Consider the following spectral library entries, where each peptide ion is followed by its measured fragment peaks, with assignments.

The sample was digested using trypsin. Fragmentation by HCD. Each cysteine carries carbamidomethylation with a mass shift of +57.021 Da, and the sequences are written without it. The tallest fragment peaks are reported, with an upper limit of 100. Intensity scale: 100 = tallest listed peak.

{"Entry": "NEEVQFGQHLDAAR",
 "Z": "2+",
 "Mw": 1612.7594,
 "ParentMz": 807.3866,
 "mass_to_charge": [102.0553, 110.0717, 111.8986, 120.0813, 129.1024, 155.0816, 171.0763, 175.1191, 216.0980, 226.0826, 226.1188, 244.0927, 317.1933, 345.2140, 373.1356, 432.2207, 472.2039, 545.3049, 562.7836, 563.2737, 682.3633, 757.0831, 824.4200, 867.4428, 1014.5099, 1125.5439, 1142.5732, 1241.6365, 1370.6813],
 "intensity": [7, 7, 7, 10, 15, 9, 8, 30, 11, 10, 7, 81, 38, 8, 59, 14, 29, 11, 8, 9, 28, 14, 8, 100, 58, 26, 58, 35, 11],
 "ann": ["imm. E", "imm. H", "", "imm. F", "", "", "", "y_1", "a_2", "b_2-H2O", "", "b_2", "y_3", "", "b_3", "y_4", "b_4", "y_5", "y_10-H2O++", "y_10-NH3++", "y_6", "", "", "y_8", "y_9", "y_10-NH3", "y_10", "y_11", "y_12"]}
How sure: 99%

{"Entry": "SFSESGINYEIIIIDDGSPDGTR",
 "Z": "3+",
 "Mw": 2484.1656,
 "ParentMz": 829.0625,
 "mass_to_charge": [102.0556, 120.0812, 129.1027, 136.0759, 157.1332, 173.1290, 175.1190, 185.1284, 199.0720, 199.1808, 200.1397, 201.1237, 207.1131, 214.1190, 215.1398, 217.0823, 218.1501, 227.1026, 227.1757, 228.1350, 229.1191, 231.0982, 235.1080, 257.1244, 268.1658, 273.1378, 278.1142, 285.1557, 286.1763, 293.1135, 297.1565, 301.1874, 304.1300, 322.1402, 333.1884, 339.2397, 342.2021, 344.1458, 356.1932, 356.2176, 357.1045, 357.1776, 367.2345, 406.1971, 407.1561, 433.1730, 448.2174, 451.1835, 480.2459, 520.2408, 528.2428, 545.2684, 557.7389, 577.2255, 595.2336, 632.3027, 633.3201, 638.3336, 664.2939, 671.3135, 672.3012, 680.3279, 689.3217, 697.3509, 707.3751, 708.3208, 731.8961, 751.3251, 777.3779, 787.3289, 796.4199, 804.3488, 822.3611, 880.3715, 901.3638, 919.3760, 923.0632, 936.4758, 967.4173, 975.4447, 985.4304, 993.4526, 1014.4457, 1032.4600, 1049.5654, 1058.5162, 1079.4354, 1096.4542, 1106.5334, 1114.4670, 1127.5358, 1145.5435, 1209.5470, 1227.5518, 1240.6388, 1258.6278, 1275.6591, 1322.6238, 1340.6298, 1371.7098],
 "intensity": [2, 10, 4, 12, 6, 5, 14, 11, 5, 22, 3, 6, 46, 5, 2, 6, 4, 6, 13, 5, 6, 3, 18, 4, 38, 5, 7, 6, 22, 5, 2, 7, 5, 6, 63, 6, 2, 2, 3, 3, 2, 2, 15, 4, 8, 5, 4, 4, 4, 8, 7, 40, 3, 4, 3, 15, 5, 19, 4, 2, 5, 4, 72, 4, 4, 6, 2, 2, 5, 4, 6, 57, 6, 6, 8, 100, 2, 8, 5, 4, 7, 5, 8, 75, 7, 8, 4, 10, 4, 16, 5, 39, 10, 15, 4, 19, 74, 5, 4, 5],
 "ann": ["imm. E", "imm. F", "", "imm. Y", "", "", "y_1", "", "int. SE-H2O", "int. II-CO", "int. IN-CO", "int. ID-CO", "a_2", "", "", "int. SE", "", "", "int. II", "int. IN", "int. ID", "", "b_2", "", "", "y_5++", "int. NY", "int. GIN", "", "int. YE", "", "", "b_3-H2O", "b_3", "y_3", "", "int. IID", "int. IDD", "", "int. EII", "", "", "", "int. YEI", "int. NYE", "b_4-H2O", "y_4", "b_4", "", "int. INYE", "y_5-NH3", "y_5", "", "b_6-H2O", "b_6", "y_6", "", "", "", "y_7-H2O", "y_7-NH3", "a_7", "y_7", "", "", "b_7", "", "", "", "y_8-NH3", "", "y_8", "b_8", "", "y_9-H2O", "y_9", "", "", "b_9-H2O", "", "b_9", "", "y_10-H2O", "y_10", "", "", "", "b_10-H2O", "", "b_10", "y_11-H2O", "y_11", "b_11-H2O", "b_11", "", "y_12", "", "b_12-H2O", "b_12", "y_13"]}
How sure: 99%

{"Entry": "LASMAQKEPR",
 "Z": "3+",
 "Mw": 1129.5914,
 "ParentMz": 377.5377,
 "mass_to_charge": [101.0716, 102.0556, 104.0534, 110.0719, 112.0872, 115.0870, 120.0813, 129.0662, 129.1027, 130.0501, 130.0868, 136.0760, 143.0820, 143.1183, 147.1132, 157.1339, 158.0928, 159.0769, 166.0614, 167.0818, 169.0611, 173.1288, 175.1195, 183.1131, 185.1286, 186.0879, 186.1240, 187.0713, 191.0855, 195.0769, 195.1130, 197.1291, 200.1399, 201.1238, 209.1033, 214.6173, 215.1391, 219.0802, 226.1192, 231.1455, 239.1146, 239.1508, 240.1351, 251.1503, 252.1348, 258.1456, 259.0751, 272.1060, 272.1722, 275.2079, 276.1557, 278.1544, 293.1712, 297.1566, 303.2153, 311.6514, 314.1828, 318.1777, 320.1820, 320.6748, 338.1824, 345.2245, 360.2364, 364.7069, 368.1887, 379.2016, 390.2360, 399.2719, 401.2156, 410.2396, 417.2564, 425.2155, 427.2672, 430.2268, 444.2559, 446.2617, 458.2373, 461.2841, 473.7429, 475.2417, 478.2703, 486.2679, 503.3216, 514.2628, 529.3120, 538.2999, 539.2869, 541.2847, 556.3087, 556.3577, 561.2880, 574.3687, 588.3247, 640.3420, 657.3721, 685.4001, 703.4102, 728.4057, 816.4930, 859.4442],
 "intensity": [8, 16, 11, 48, 7, 6, 12, 7, 100, 7, 24, 14, 20, 19, 34, 12, 8, 7, 10, 7, 8, 8, 61, 8, 9, 19, 9, 6, 15, 11, 8, 14, 6, 4, 3, 51, 9, 10, 11, 8, 4, 4, 15, 6, 4, 15, 10, 8, 63, 8, 9, 7, 7, 21, 7, 6, 11, 7, 3, 3, 7, 4, 36, 9, 13, 9, 7, 8, 14, 15, 7, 4, 20, 8, 6, 8, 7, 67, 8, 9, 6, 4, 4, 19, 23, 4, 8, 8, 16, 7, 11, 35, 6, 7, 14, 9, 21, 39, 11, 8],
 "ann": ["imm. Q", "imm. E", "imm. M", "", "imm. R-NH3", "", "", "", "", "", "", "", "", "", "", "a_2", "y_1-NH3", "", "", "", "", "", "y_1", "", "b_2", "", "", "", "", "", "", "", "", "", "", "", "", "", "", "", "", "", "", "", "", "", "", "", "y_2", "", "", "", "", "", "", "", "", "", "y_5-H2O++", "y_5-NH3++", "", "", "", "y_6++", "", "", "", "", "y_3", "", "", "", "", "b_8++", "", "", "", "", "y_8++", "", "", "", "", "", "y_4", "", "", "", "", "", "", "", "", "y_5-NH3", "y_5", "", "", "y_6", "", "b_8"]}
How sure: 99%

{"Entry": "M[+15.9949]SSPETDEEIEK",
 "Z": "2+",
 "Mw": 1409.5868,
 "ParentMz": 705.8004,
 "mass_to_charge": [102.0558, 110.0718, 129.1026, 130.0866, 136.0762, 143.0816, 147.1131, 153.0663, 171.0767, 175.1195, 207.0801, 215.1395, 216.1853, 216.2006, 216.2114, 216.2210, 216.2300, 216.2388, 217.0650, 226.0830, 227.1029, 235.0751, 240.0981, 240.1346, 241.0825, 253.0947, 258.1091, 258.1458, 259.0937, 274.1879, 276.1557, 304.0972, 322.1081, 389.2401, 446.3245, 545.2510, 590.2876, 607.5090, 642.7964, 677.3188, 683.2515, 701.2614, 740.3696, 762.3543, 765.3761, 814.3499, 857.4484, 858.4514, 863.3997, 944.4396, 985.5039, 986.5090, 992.4399, 1089.4937, 1101.5380, 1176.5232, 1213.6228],
 "intensity": [5, 33, 49, 6, 8, 8, 8, 11, 19, 19, 17, 6, 32, 60, 22, 18, 16, 8, 20, 6, 7, 100, 7, 6, 6, 6, 11, 11, 6, 6, 10, 20, 9, 8, 6, 17, 6, 6, 11, 7, 6, 23, 19, 10, 19, 7, 19, 25, 26, 8, 9, 19, 9, 65, 26, 10, 6],
 "ann": ["imm. E", "", "y_1-H2O", "y_1-NH3", "", "", "y_1", "", "b_2-CH4SO", "", "a_2", "", "", "", "", "", "", "", "b_2-H2O", "", "", "b_2", "", "", "", "", "b_3-CH4SO", "y_2-H2O", "", "", "y_2", "b_3-H2O", "b_3", "y_3", "", "y_9++", "", "", "", "", "", "int. PETDEE", "", "y_6", "", "", "", "", "y_7", "", "", "", "y_8", "y_9", "", "y_10", ""]}
How sure: 99%

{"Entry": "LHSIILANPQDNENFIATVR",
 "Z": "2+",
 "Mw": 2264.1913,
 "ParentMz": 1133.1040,
 "mass_to_charge": [102.0554, 110.0717, 119.6849, 129.1027, 134.7576, 136.0761, 138.0553, 141.1029, 147.1136, 155.0817, 166.0615, 168.0659, 171.1125, 173.1286, 175.1191, 185.1288, 201.1235, 204.0871, 223.1559, 225.0988, 226.1184, 227.1756, 234.1238, 243.1342, 251.1505, 268.1668, 270.1087, 274.1882, 276.1841, 284.1972, 290.1621, 302.1622, 314.2083, 320.1719, 323.1724, 338.1825, 341.1461, 348.1666, 355.2347, 367.2346, 375.2356, 394.2097, 405.2606, 423.2720, 427.2910, 433.2557, 446.2732, 451.2666, 461.2548, 480.3177, 536.3568, 546.3395, 559.3562, 564.3513, 617.3819, 635.3879, 649.4369, 659.4249, 668.3264, 677.4342, 681.4009, 706.4265, 720.4712, 730.4619, 748.4730, 750.4229, 757.9125, 799.4583, 817.4954, 820.4664, 844.5036, 862.5156, 1044.5377, 1063.5547, 1071.5195, 1178.5771, 1284.6675, 1385.6851, 1403.6917, 1500.7072, 1517.7371, 1553.7789, 1588.7723, 1684.8088, 1701.8638, 1782.7323, 1814.9432, 1928.0312, 2015.0442, 2016.0552],
 "intensity": [2, 19, 2, 4, 2, 4, 9, 2, 3, 3, 11, 2, 2, 3, 19, 3, 6, 9, 11, 10, 4, 2, 20, 2, 83, 4, 4, 3, 2, 8, 3, 3, 7, 30, 3, 53, 2, 7, 2, 3, 13, 3, 3, 12, 4, 45, 15, 38, 2, 3, 17, 22, 6, 47, 4, 12, 2, 11, 3, 17, 18, 3, 3, 8, 22, 2, 3, 12, 3, 10, 7, 17, 3, 21, 14, 4, 3, 4, 100, 7, 43, 4, 36, 3, 29, 3, 14, 4, 3, 4],
 "ann": ["imm. E", "imm. H", "", "", "", "", "", "", "", "", "", "", "", "int. SI-CO", "y_1", "int. LA", "int. SI", "", "a_2", "int. HS", "int. PQ", "int. II", "", "", "b_2", "", "", "y_2", "", "", "", "", "int. SII", "b_3-H2O", "", "b_3", "int. PQD", "", "", "", "y_3", "", "", "a_4", "int. SIIL", "b_4-H2O", "y_4", "b_4", "", "", "a_5", "b_5-H2O", "y_5", "b_5", "", "", "a_6", "b_6-H2O", "", "b_6", "", "y_6", "", "b_7-H2O", "b_7", "", "", "", "", "y_7", "b_8-H2O", "b_8", "", "y_9", "", "y_10", "", "y_12-H2O", "y_12", "y_13-NH3", "y_13", "", "y_14", "", "y_15", "", "y_16", "y_17", "y_18", "y_18 isotope"]}
How sure: 99%

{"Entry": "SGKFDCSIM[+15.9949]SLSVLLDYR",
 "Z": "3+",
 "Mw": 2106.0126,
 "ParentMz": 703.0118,
 "mass_to_charge": [110.0713, 120.0809, 129.1022, 130.0859, 133.0430, 136.0756, 147.1127, 153.0663, 155.0813, 155.1174, 157.1332, 159.0912, 159.1126, 169.1337, 173.1282, 175.1192, 183.1127, 183.1492, 185.1651, 186.1233, 187.1075, 187.1440, 197.1281, 199.1071, 199.1801, 200.1391, 201.1230, 211.1437, 212.1028, 213.0868, 213.1593, 215.1392, 217.0638, 225.1229, 227.1750, 235.0745, 251.1025, 261.1259, 270.1436, 273.1548, 283.1759, 292.1284, 294.1480, 300.1918, 303.6608, 311.1717, 313.1873, 321.1545, 330.1474, 337.1492, 338.1820, 340.1977, 348.1581, 365.1816, 412.7686, 412.8051, 417.1801, 420.2236, 434.2052, 453.2089, 489.7214, 508.1897, 533.2338, 535.2507, 545.3093, 549.2678, 566.2936, 572.8252, 603.3830, 609.3094, 671.3561, 679.3185, 679.3773, 681.3695, 695.2814, 745.4233, 754.6326, 764.3010, 778.4456, 782.3121, 809.4236, 865.4771, 873.4778, 876.4657, 877.3835, 878.3796, 895.3945, 916.4772, 978.4489, 978.5572, 1037.5216, 1047.5809, 1065.5944, 1094.5380, 1111.4496, 1129.4685, 1148.6331, 1212.6215, 1248.5760, 1311.5645],
 "intensity": [2, 17, 19, 2, 2, 25, 6, 2, 5, 2, 2, 2, 6, 3, 11, 15, 2, 3, 5, 6, 6, 2, 3, 2, 5, 2, 9, 2, 5, 2, 3, 2, 7, 2, 3, 8, 2, 2, 2, 3, 5, 8, 2, 3, 8, 3, 2, 7, 2, 2, 100, 2, 8, 2, 2, 2, 2, 6, 3, 16, 2, 2, 2, 9, 2, 2, 22, 2, 2, 5, 2, 2, 41, 7, 8, 2, 3, 9, 23, 15, 3, 78, 2, 2, 2, 3, 16, 3, 3, 10, 2, 3, 25, 2, 9, 2, 9, 5, 2, 3],
 "ann": ["", "imm. F", "", "", "imm. C(cam)", "imm. Y", "", "", "", "", "", "", "int. SV-CO", "", "int. SI-CO", "y_1", "int. SI-H2O", "", "int. VL-CO", "int. GK", "int. SV", "", "", "", "int. LL-CO", "", "int. SI", "", "", "", "int. VL", "", "int. M[+15.9949]S-H2O", "", "int. LL", "int. M[+15.9949]S", "", "int. IM[+15.9949]", "", "b_3", "", "", "", "int. LSV", "", "", "", "y_2-NH3", "int. SIM[+15.9949]-H2O", "", "y_2", "", "int. SIM[+15.9949]", "", "", "", "", "b_4", "", "y_3", "", "int. CSIM[+15.9949]", "", "b_5", "", "y_4-NH3", "y_4", "", "", "", "", "", "y_5", "", "b_6", "", "", "b_7-H2O", "y_6", "b_7", "", "y_7", "", "", "b_8-H2O", "", "b_8", "", "", "y_8", "", "y_9-H2O", "y_9", "", "b_10-H2O", "b_10", "y_10-CH4SO", "y_10", "", "b_12-H2O"]}
How sure: 99%